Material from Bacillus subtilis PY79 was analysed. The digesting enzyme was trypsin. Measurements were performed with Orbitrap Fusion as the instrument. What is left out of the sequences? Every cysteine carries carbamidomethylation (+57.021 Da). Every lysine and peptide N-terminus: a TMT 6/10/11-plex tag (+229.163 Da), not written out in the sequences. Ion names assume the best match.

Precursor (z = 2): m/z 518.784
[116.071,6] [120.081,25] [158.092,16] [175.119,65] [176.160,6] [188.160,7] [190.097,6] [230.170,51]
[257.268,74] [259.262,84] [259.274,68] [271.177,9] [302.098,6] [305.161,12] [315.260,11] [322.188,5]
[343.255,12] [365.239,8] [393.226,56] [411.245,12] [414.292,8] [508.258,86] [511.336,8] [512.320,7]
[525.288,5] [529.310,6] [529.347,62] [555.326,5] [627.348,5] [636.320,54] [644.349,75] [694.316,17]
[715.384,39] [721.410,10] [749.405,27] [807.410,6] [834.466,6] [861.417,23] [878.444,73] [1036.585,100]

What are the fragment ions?
175.12 = y1; 322.19 = y2; 393.23 = y3; 694.32 = y6; 343.26 = b1; 414.29 = b2; 644.35 = b4; 715.38 = b5; 158.09 = y1-17; 305.16 = y2-17; 315.26 = a1; 302.10 = internal ADD; 120.08 = imm. F; 230.17 = whole tag

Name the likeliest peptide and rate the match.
{"IADDAFR": "very high"}

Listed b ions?
b1, b2, b4 and b5.

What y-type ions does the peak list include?
y1, y2, y3 and y6.